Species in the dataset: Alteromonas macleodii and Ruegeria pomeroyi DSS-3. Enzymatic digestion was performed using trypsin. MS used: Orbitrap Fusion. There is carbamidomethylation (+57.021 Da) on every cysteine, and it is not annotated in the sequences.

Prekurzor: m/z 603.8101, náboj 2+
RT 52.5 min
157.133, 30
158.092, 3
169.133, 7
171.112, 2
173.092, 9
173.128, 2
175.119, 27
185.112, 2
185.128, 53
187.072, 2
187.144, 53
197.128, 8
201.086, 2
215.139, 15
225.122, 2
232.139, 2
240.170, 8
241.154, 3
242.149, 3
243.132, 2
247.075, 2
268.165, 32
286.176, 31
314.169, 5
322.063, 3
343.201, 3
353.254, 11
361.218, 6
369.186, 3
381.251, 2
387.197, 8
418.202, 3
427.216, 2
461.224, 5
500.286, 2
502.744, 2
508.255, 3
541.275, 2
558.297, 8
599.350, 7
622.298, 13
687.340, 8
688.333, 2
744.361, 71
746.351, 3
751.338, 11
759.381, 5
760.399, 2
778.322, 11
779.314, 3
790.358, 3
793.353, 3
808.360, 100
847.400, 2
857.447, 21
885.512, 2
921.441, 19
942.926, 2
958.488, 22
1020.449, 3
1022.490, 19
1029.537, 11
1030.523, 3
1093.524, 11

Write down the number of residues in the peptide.
The peptide has 11 residues.

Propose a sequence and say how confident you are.
IATIGENM[+15.9949]SVR
Probability correct: 99%

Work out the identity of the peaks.
y1 = 175.119; y3 = 361.218; y4 = 508.255; y5 = 622.298; y6 = 751.338; y7 = 808.360; y8 = 921.441; y8^2 = 461.224; y9 = 1022.490; y10 = 1093.524; b2 = 185.128; b3 = 286.176; y1-17 = 158.092; y5-64 = 558.297; y6-64 = 687.340; y7-64 = 744.361; y8-64 = 857.447; y9-64 = 958.488; y9-18^2 = 502.744; b3-18 = 268.165; b4-18 = 381.251; a2 = 157.133; IG internal = 171.112; AT internal = 173.092; GE internal = 187.072; TI-28 internal = 187.144; TI-18 internal = 197.128; TI internal = 215.139

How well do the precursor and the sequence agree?
The error is -1.5 ppm, given a calculated m/z of 603.8110.

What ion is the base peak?
Peak m/z 808.360 -> y7: the last 7 residues (GENMSVR), charge 1+.

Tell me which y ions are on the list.
y1, y3, y4, y5, y6, y7, y8, y9 and y10.

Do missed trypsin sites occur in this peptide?
Missed cleavages: none.